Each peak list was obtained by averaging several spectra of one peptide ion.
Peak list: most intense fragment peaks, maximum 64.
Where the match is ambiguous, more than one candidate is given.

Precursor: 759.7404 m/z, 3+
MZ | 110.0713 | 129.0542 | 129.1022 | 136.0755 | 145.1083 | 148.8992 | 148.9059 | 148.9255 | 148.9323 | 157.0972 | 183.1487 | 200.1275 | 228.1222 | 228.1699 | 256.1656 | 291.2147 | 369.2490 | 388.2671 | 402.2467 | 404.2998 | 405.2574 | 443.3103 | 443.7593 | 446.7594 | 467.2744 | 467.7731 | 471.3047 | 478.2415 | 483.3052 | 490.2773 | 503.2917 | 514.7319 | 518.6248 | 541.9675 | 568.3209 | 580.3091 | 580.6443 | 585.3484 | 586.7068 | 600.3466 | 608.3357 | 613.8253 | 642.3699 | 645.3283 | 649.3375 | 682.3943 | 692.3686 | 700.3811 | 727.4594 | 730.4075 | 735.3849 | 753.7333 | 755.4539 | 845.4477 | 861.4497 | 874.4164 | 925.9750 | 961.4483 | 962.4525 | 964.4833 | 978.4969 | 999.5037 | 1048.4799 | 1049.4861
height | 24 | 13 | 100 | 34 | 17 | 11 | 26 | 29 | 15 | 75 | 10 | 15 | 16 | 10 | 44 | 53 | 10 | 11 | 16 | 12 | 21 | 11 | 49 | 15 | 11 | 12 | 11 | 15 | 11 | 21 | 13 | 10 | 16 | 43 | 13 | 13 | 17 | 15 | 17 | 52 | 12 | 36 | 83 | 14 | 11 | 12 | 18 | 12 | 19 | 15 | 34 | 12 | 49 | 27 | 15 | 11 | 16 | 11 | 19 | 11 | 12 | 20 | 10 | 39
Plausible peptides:
1. (itraq4)-INVNGIHSPLNESLQNLDR - 90%
PTMs: an iTRAQ 4-plex tag on the N-terminus
Calculated monoisotopic mass: 2276.1995 Da
Bond coverage: 8 of 18
Stretches of unproven order: I1-V3, P9-E12, S13-L14, Q15-R19
Matched peaks: 110.0713 immonium H, 145.1083 intact tag, 443.3103 a3, 446.7594 b7++, 471.3047 b3, 490.2773 b8++, 568.3209 b4-NH3, 585.3484 b4, 642.3699 b5, 645.3283 y5, 727.4594 a6, 753.7333 prec-H2O+++, 755.4539 b6, 845.4477 y7

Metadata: The biological material was derived from Plasmodium falciparum. Method used for fragmentation: HCD.